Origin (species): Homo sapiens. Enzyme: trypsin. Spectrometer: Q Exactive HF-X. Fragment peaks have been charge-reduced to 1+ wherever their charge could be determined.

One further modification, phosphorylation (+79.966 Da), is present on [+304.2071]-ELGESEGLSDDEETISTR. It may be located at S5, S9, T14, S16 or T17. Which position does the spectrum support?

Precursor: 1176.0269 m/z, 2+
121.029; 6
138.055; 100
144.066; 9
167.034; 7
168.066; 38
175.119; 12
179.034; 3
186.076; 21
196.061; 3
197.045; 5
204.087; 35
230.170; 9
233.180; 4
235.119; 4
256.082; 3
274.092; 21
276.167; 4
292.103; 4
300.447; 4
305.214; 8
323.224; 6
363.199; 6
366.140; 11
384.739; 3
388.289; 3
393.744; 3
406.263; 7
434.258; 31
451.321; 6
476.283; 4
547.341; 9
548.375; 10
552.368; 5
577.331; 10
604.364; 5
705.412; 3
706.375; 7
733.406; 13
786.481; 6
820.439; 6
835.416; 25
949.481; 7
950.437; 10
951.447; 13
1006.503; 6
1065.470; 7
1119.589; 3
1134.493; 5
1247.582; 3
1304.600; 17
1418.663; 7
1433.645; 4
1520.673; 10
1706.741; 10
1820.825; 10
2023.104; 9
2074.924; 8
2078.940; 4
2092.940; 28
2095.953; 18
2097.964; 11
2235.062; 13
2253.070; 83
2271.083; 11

The modified site is S9, giving [+304.2071]-ELGESEGLS[+79.9663]DDEETISTR. The signal assigned to b(5) at 820.439, b(6) at 949.481 and b(7) at 1006.503 is compatible with S9 and not with S5. The assignment to S9 agrees with y(5) at 577.331, y(7) at 835.416 and y(8) at 950.437, while the assignment to T14 does not. Looking at y(5) at 577.331, y(7) at 835.416 and y(8) at 950.437, the match is with S9, not with S16.

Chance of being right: 99%
Fragment ions: y(1) = 175.119; y(2) = 276.167; whole tag = 305.214; y(3) = 363.199; a(1) = 406.263; b(1) = 434.258; y(4) = 476.283; b(2) = 547.341; y(5) = 577.331; b(3) = 604.364; a(4) = 705.412; y(6) = 706.375; b(4) = 733.406; b(5) = 820.439; y(7) = 835.416; b(6) = 949.481; y(8) = 950.437; b(7) = 1006.503; y(9) = 1065.470; b(8) = 1119.589; y(10)-H3PO4 = 1134.493; y(11)-H3PO4 = 1247.582; y(12)-H3PO4 = 1304.600; b(11)-H3PO4 = 1418.663; y(13)-H3PO4 = 1433.645; y(14)-H3PO4 = 1520.673; y(16)-H3PO4 = 1706.741